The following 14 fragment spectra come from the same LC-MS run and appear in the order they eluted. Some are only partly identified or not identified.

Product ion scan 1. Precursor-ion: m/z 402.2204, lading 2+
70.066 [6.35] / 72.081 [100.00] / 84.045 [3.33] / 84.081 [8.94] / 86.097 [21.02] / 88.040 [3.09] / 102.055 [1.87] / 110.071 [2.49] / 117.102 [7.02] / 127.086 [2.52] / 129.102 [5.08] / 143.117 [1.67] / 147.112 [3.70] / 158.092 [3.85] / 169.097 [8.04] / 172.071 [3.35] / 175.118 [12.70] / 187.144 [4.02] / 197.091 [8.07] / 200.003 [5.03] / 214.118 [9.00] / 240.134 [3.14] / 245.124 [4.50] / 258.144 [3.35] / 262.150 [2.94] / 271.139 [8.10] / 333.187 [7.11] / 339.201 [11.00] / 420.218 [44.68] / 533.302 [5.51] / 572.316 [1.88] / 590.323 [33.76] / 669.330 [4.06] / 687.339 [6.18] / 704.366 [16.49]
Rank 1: VNGLSASR (confidence 99%)
Peak assignments:
70.066 [6.35] <unassigned> / 72.081 [100.00] <imm V> / 84.045 [3.33] <unassigned> / 84.081 [8.94] <unassigned> / 86.097 [21.02] <imm L/I> / 88.040 [3.09] <unassigned> / 102.055 [1.87] <unassigned> / 110.071 [2.49] <unassigned> / 117.102 [7.02] <unassigned> / 127.086 [2.52] <unassigned> / 129.102 [5.08] <unassigned> / 143.117 [1.67] <unassigned> / 147.112 [3.70] <unassigned> / 158.092 [3.85] <y1-NH3> / 169.097 [8.04] <unassigned> / 172.071 [3.35] <int. NG> / 175.118 [12.70] <y1> / 187.144 [4.02] <unassigned> / 197.091 [8.07] <b2-NH3> / 200.003 [5.03] <unassigned> / 214.118 [9.00] <b2> / 240.134 [3.14] <int. GLS-H2O> / 245.124 [4.50] <y2-NH3> / 258.144 [3.35] <int. GLS> / 262.150 [2.94] <y2> / 271.139 [8.10] <b3> / 333.187 [7.11] <y3> / 339.201 [11.00] <unassigned> / 420.218 [44.68] <y4> / 533.302 [5.51] <y5> / 572.316 [1.88] <y6-H2O> / 590.323 [33.76] <y6> / 669.330 [4.06] <unassigned> / 687.339 [6.18] <y7-NH3> / 704.366 [16.49] <y7>

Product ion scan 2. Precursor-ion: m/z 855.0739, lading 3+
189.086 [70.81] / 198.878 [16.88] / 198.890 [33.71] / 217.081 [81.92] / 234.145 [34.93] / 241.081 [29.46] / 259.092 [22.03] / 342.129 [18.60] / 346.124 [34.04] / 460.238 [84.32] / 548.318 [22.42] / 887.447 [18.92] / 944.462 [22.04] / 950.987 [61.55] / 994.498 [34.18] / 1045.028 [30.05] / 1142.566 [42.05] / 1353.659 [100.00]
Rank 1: SEEETSPLVTHPNPTGPAASTPESK (confidence 90%)
Peak assignments:
189.086 [70.81] <a2> / 198.878 [16.88] <unassigned> / 198.890 [33.71] <unassigned> / 217.081 [81.92] <b2> / 234.145 [34.93] <y2> / 241.081 [29.46] <int. EE-H2O> / 259.092 [22.03] <int. EE> / 342.129 [18.60] <unassigned> / 346.124 [34.04] <b3> / 460.238 [84.32] <y4> / 548.318 [22.42] <int. PLVTH> / 887.447 [18.92] <y9> / 944.462 [22.04] <y10> / 950.987 [61.55] <y19(2+)> / 994.498 [34.18] <y20(2+)> / 1045.028 [30.05] <y21(2+)> / 1142.566 [42.05] <y12> / 1353.659 [100.00] <y14>

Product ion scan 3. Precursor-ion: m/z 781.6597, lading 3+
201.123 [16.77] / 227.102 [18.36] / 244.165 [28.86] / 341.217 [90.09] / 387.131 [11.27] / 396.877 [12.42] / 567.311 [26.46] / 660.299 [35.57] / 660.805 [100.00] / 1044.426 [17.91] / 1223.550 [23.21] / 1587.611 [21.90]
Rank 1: DIGQQLPEC(cam)EEDDSC(cam)PEPPK (confidence 60%)
Peak assignments:
201.123 [16.77] <a2> / 227.102 [18.36] <int. PE> / 244.165 [28.86] <y2> / 341.217 [90.09] <y3> / 387.131 [11.27] <int. PEC(cam)> / 396.877 [12.42] <unassigned> / 567.311 [26.46] <y5> / 660.299 [35.57] <unassigned> / 660.805 [100.00] <unassigned> / 1044.426 [17.91] <y9> / 1223.550 [23.21] <unassigned> / 1587.611 [21.90] <unassigned>

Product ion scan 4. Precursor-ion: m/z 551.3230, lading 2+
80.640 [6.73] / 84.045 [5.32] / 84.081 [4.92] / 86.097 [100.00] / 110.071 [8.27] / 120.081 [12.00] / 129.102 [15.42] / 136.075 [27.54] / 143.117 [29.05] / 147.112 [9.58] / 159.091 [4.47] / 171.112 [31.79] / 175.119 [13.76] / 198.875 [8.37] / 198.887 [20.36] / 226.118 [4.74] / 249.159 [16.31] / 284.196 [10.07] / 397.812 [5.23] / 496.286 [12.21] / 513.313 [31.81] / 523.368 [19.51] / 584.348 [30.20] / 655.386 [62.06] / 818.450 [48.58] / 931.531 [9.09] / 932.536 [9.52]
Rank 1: GILYAAPQLR (confidence 99%)
Peak assignments:
80.640 [6.73] <unassigned> / 84.045 [5.32] <imm Q-NH3> / 84.081 [4.92] <unassigned> / 86.097 [100.00] <imm L/I> / 110.071 [8.27] <unassigned> / 120.081 [12.00] <unassigned> / 129.102 [15.42] <unassigned> / 136.075 [27.54] <imm Y> / 143.117 [29.05] <a2> / 147.112 [9.58] <unassigned> / 159.091 [4.47] <unassigned> / 171.112 [31.79] <b2> / 175.119 [13.76] <y1> / 198.875 [8.37] <unassigned> / 198.887 [20.36] <unassigned> / 226.118 [4.74] <int. PQ> / 249.159 [16.31] <unassigned> / 284.196 [10.07] <b3> / 397.812 [5.23] <unassigned> / 496.286 [12.21] <y4-NH3> / 513.313 [31.81] <y4> / 523.368 [19.51] <unassigned> / 584.348 [30.20] <y5> / 655.386 [62.06] <y6> / 818.450 [48.58] <y7> / 931.531 [9.09] <y8> / 932.536 [9.52] <y8 iso1>

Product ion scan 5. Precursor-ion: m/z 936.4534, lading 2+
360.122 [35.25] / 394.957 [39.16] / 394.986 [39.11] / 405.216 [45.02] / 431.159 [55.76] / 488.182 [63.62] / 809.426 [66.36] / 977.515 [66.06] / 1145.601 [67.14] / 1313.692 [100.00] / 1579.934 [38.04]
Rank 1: (ac)-MDAAGAPAPAPAPPAAPGSGR (confidence 90%)
Peak assignments:
360.122 [35.25] <b3> / 394.957 [39.16] <unassigned> / 394.986 [39.11] <unassigned> / 405.216 [45.02] <unassigned> / 431.159 [55.76] <b4> / 488.182 [63.62] <b5> / 809.426 [66.36] <y9> / 977.515 [66.06] <y11> / 1145.601 [67.14] <y13> / 1313.692 [100.00] <y15> / 1579.934 [38.04] <unassigned>

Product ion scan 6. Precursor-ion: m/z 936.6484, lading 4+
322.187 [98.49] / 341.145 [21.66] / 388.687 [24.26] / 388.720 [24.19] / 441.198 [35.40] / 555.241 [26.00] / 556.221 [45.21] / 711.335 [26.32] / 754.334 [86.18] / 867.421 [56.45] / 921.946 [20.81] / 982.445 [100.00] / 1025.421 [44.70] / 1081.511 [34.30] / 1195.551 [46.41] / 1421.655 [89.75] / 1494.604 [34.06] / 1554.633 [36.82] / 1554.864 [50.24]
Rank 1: GDAC(cam)KDDFDQDKVPDIDDIC(cam)PENVDISETDFR (confidence 90%)
Peak assignments:
322.187 [98.49] <y2> / 341.145 [21.66] <int. PEN> / 388.687 [24.26] <unassigned> / 388.720 [24.19] <unassigned> / 441.198 [35.40] <int. PDID> / 555.241 [26.00] <int. PENVD> / 556.221 [45.21] <int. PDIDD> / 711.335 [26.32] <y12(2+)> / 754.334 [86.18] <y6> / 867.421 [56.45] <y7> / 921.946 [20.81] <unassigned> / 982.445 [100.00] <y8> / 1025.421 [44.70] <b18(2+)> / 1081.511 [34.30] <y9> / 1195.551 [46.41] <y10> / 1421.655 [89.75] <y12> / 1494.604 [34.06] <b13> / 1554.633 [36.82] <unassigned> / 1554.864 [50.24] <unassigned>

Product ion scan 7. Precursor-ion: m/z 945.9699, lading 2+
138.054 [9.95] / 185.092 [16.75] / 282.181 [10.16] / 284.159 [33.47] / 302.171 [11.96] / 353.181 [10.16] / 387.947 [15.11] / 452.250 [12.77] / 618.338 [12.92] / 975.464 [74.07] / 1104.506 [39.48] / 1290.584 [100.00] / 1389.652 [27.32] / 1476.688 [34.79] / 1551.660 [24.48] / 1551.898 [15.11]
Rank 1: TTVLSVWEGGNEMNVVR (confidence 90%)
Peak assignments:
138.054 [9.95] <unassigned> / 185.092 [16.75] <b2-H2O> / 282.181 [10.16] <unassigned> / 284.159 [33.47] <b3-H2O> / 302.171 [11.96] <b3> / 353.181 [10.16] <unassigned> / 387.947 [15.11] <unassigned> / 452.250 [12.77] <unassigned> / 618.338 [12.92] <y5> / 975.464 [74.07] <y9> / 1104.506 [39.48] <y10> / 1290.584 [100.00] <y11> / 1389.652 [27.32] <y12> / 1476.688 [34.79] <y13> / 1551.660 [24.48] <unassigned> / 1551.898 [15.11] <unassigned>

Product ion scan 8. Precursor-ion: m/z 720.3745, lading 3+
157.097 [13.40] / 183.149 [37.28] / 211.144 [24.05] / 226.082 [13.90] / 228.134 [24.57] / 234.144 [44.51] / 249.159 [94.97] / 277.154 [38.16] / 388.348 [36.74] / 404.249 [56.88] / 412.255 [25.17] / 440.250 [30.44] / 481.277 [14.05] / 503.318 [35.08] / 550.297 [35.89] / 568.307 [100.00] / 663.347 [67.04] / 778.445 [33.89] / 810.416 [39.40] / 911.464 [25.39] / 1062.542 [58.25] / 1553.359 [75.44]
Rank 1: SPVGVQPILNENTFC(cam)VGLSK (confidence 90%)
Peak assignments:
157.097 [13.40] <a2> / 183.149 [37.28] <int. PI-CO> / 211.144 [24.05] <int. PI> / 226.082 [13.90] <unassigned> / 228.134 [24.57] <int. VQ> / 234.144 [44.51] <y2> / 249.159 [94.97] <unassigned> / 277.154 [38.16] <unassigned> / 388.348 [36.74] <unassigned> / 404.249 [56.88] <y4> / 412.255 [25.17] <a5> / 440.250 [30.44] <b5> / 481.277 [14.05] <int. PVGVQ> / 503.318 [35.08] <y5> / 550.297 [35.89] <b6-H2O> / 568.307 [100.00] <b6> / 663.347 [67.04] <y6> / 778.445 [33.89] <b8> / 810.416 [39.40] <y7> / 911.464 [25.39] <y8> / 1062.542 [58.25] <unassigned> / 1553.359 [75.44] <unassigned>

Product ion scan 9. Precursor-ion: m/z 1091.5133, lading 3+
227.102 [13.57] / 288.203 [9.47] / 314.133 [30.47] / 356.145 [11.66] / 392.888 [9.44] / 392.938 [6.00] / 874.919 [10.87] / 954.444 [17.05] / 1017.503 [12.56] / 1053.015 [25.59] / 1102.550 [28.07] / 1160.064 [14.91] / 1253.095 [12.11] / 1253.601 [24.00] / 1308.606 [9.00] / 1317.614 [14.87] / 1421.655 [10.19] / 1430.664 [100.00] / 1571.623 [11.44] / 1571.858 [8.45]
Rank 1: TDPVPEEGEDVAATIGATETLSEEEREELR (confidence 90%)
Peak assignments:
227.102 [13.57] <int. PE> / 288.203 [9.47] <y2> / 314.133 [30.47] <b3> / 356.145 [11.66] <int. PEE> / 392.888 [9.44] <unassigned> / 392.938 [6.00] <unassigned> / 874.919 [10.87] <y15(2+)> / 954.444 [17.05] <unassigned> / 1017.503 [12.56] <y18(2+)> / 1053.015 [25.59] <y19(2+)> / 1102.550 [28.07] <y20(2+)> / 1160.064 [14.91] <y21(2+)> / 1253.095 [12.11] <y23(2+)> / 1253.601 [24.00] <y23(2+) iso1> / 1308.606 [9.00] <y24-H2O(2+)> / 1317.614 [14.87] <y24(2+)> / 1421.655 [10.19] <y26-H2O(2+)> / 1430.664 [100.00] <y26(2+)> / 1571.623 [11.44] <unassigned> / 1571.858 [8.45] <unassigned>

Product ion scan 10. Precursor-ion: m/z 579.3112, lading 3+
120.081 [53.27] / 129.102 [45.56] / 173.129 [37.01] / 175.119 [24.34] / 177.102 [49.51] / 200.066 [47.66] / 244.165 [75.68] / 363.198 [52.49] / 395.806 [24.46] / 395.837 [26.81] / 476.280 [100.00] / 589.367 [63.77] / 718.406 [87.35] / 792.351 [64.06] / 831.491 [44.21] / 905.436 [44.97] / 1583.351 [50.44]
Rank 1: GFGSDKEAILELITSR (confidence 90%)
Peak assignments:
120.081 [53.27] <imm F> / 129.102 [45.56] <unassigned> / 173.129 [37.01] <unassigned> / 175.119 [24.34] <y1> / 177.102 [49.51] <a2> / 200.066 [47.66] <unassigned> / 244.165 [75.68] <unassigned> / 363.198 [52.49] <y3> / 395.806 [24.46] <unassigned> / 395.837 [26.81] <unassigned> / 476.280 [100.00] <y4> / 589.367 [63.77] <y5> / 718.406 [87.35] <y6> / 792.351 [64.06] <b8> / 831.491 [44.21] <y7> / 905.436 [44.97] <b9> / 1583.351 [50.44] <unassigned>

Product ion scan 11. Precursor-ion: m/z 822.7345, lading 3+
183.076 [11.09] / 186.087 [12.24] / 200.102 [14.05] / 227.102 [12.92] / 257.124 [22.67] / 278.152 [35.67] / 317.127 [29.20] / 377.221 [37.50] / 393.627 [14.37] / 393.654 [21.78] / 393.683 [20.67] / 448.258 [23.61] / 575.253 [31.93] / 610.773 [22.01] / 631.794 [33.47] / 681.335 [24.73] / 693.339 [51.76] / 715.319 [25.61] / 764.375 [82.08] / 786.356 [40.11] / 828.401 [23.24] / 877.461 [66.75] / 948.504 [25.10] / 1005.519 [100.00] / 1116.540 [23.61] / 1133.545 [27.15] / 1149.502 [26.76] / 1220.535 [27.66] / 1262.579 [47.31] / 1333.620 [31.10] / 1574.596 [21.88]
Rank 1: LPEFGHFASFEAQGALANMAVMK (confidence 99%)
Peak assignments:
183.076 [11.09] <unassigned> / 186.087 [12.24] <int. QG> / 200.102 [14.05] <int. AQ> / 227.102 [12.92] <int. PE> / 257.124 [22.67] <int. AQG> / 278.152 [35.67] <y2> / 317.127 [29.20] <int. ANM> / 377.221 [37.50] <y3> / 393.627 [14.37] <unassigned> / 393.654 [21.78] <unassigned> / 393.683 [20.67] <unassigned> / 448.258 [23.61] <y4> / 575.253 [31.93] <unassigned> / 610.773 [22.01] <unassigned> / 631.794 [33.47] <b11(2+)> / 681.335 [24.73] <b6> / 693.339 [51.76] <y6> / 715.319 [25.61] <int. PEFGHF> / 764.375 [82.08] <y7> / 786.356 [40.11] <unassigned> / 828.401 [23.24] <b7> / 877.461 [66.75] <y8> / 948.504 [25.10] <y9> / 1005.519 [100.00] <y10> / 1116.540 [23.61] <unassigned> / 1133.545 [27.15] <b10> / 1149.502 [26.76] <unassigned> / 1220.535 [27.66] <unassigned> / 1262.579 [47.31] <b11> / 1333.620 [31.10] <b12> / 1574.596 [21.88] <unassigned>

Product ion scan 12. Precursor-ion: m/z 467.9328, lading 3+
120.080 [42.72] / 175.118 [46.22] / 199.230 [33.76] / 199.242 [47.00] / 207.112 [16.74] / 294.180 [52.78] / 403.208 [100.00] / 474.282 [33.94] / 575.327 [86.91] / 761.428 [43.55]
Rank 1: FSPPVISVTWLR (confidence 90%)
Peak assignments:
120.080 [42.72] <imm F> / 175.118 [46.22] <y1> / 199.230 [33.76] <unassigned> / 199.242 [47.00] <unassigned> / 207.112 [16.74] <a2> / 294.180 [52.78] <int. PPV> / 403.208 [100.00] <unassigned> / 474.282 [33.94] <y3> / 575.327 [86.91] <y4> / 761.428 [43.55] <y6>

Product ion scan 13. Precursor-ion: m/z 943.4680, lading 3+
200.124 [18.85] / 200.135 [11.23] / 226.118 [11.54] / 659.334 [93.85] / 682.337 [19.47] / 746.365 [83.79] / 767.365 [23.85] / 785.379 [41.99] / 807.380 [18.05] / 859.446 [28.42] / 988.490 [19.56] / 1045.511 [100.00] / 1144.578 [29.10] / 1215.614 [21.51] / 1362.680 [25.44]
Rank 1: ATQDGAQLPALEDGVFAVGELSPQSEAK (confidence 90%)
Peak assignments:
200.124 [18.85] <unassigned> / 200.135 [11.23] <unassigned> / 226.118 [11.54] <int. PQ> / 659.334 [93.85] <y6> / 682.337 [19.47] <unassigned> / 746.365 [83.79] <y7> / 767.365 [23.85] <b8-H2O> / 785.379 [41.99] <b8> / 807.380 [18.05] <unassigned> / 859.446 [28.42] <y8> / 988.490 [19.56] <y9> / 1045.511 [100.00] <y10> / 1144.578 [29.10] <y11> / 1215.614 [21.51] <y12> / 1362.680 [25.44] <y13>

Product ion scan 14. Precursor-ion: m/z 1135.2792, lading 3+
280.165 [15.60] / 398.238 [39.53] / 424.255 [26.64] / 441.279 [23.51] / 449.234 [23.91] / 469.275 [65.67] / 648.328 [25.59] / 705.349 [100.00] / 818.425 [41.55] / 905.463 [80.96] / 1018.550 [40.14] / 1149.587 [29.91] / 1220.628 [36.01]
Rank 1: ALAAAAPAQNIFFSPLSITVSLAMLSLGAQSNTK (confidence 90%)
Peak assignments:
280.165 [15.60] <unassigned> / 398.238 [39.53] <b5> / 424.255 [26.64] <unassigned> / 441.279 [23.51] <a6> / 449.234 [23.91] <y4> / 469.275 [65.67] <b6> / 648.328 [25.59] <y6> / 705.349 [100.00] <y7> / 818.425 [41.55] <unassigned> / 905.463 [80.96] <y9> / 1018.550 [40.14] <y10> / 1149.587 [29.91] <y11> / 1220.628 [36.01] <y12>

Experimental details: Derived from Bos taurus. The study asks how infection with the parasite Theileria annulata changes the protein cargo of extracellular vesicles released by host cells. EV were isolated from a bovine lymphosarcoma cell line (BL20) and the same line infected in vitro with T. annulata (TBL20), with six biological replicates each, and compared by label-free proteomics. Recorded for this sample: strain: TBL20 (BL20 infected with Theileria annulata Hissar); material: extracellular vesicles from culture supernatant; treatment: Theileria annulata infection; time: 12 hours conditioning; medium: RPMI with 20% EV-depleted fetal calf serum; extract: ultracentrifugation EV pellet, tryptic digest. The proteins had been digested by trypsin. Instrument of acquisition: Q Exactive.